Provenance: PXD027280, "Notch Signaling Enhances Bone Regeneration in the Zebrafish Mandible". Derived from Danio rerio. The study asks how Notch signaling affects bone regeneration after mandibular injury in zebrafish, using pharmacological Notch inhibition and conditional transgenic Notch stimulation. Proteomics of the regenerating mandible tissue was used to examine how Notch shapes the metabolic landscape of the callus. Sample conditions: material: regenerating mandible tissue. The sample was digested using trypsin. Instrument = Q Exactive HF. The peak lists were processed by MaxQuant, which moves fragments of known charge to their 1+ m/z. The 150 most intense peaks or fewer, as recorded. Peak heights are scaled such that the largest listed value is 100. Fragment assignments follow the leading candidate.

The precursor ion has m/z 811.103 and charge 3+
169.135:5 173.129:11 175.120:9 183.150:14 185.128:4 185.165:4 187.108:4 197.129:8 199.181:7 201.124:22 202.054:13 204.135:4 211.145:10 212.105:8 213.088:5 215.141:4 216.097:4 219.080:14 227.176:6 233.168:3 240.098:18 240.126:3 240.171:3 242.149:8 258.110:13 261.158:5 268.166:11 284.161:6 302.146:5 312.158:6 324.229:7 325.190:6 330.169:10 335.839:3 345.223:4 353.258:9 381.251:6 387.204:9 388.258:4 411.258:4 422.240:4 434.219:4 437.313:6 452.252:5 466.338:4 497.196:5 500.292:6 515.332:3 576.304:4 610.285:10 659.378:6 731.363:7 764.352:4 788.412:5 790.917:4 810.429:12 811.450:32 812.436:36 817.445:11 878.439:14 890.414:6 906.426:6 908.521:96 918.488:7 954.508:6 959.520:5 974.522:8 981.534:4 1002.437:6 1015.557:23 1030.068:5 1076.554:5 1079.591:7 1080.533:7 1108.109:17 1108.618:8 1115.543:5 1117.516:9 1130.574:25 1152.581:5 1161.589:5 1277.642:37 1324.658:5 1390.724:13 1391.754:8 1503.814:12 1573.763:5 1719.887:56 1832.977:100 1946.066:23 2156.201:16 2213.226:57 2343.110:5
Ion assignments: y3 at 388.258, y5 at 659.378, y8 at 1015.557, y9 at 1130.574, y10 at 1277.642, y11 at 1390.724, y12 at 1503.814, y14 at 1719.887, y15 at 1832.977, y16 at 1946.066, y17²⁺ at 1030.068, y18 at 2156.201, y19 at 2213.226, b2 at 219.080, b3-CH4SO at 212.105, b5-CH4SO at 422.240, internal-GPL at 268.166, internal-PLI at 324.229, internal-GPLI at 381.251, internal-PLIL at 437.313
Sequences that fit:
1. AM[+15.9949]GPLILSELLFDENIRDQIK - 0.99
PTMs: oxidation on M2; Monoisotopic mass: 2430.2828 Da; Matched intensity: 40%; Bond coverage: 13 of 20; From protein: Eukaryotic translation initiation factor 5 (eif5, Q7ZWA9); Measured neutral mass: 2430.287 Da; Stretches of unproven order: A1-M2, S8-E9, E14-I16, R17-D18, Q19-K21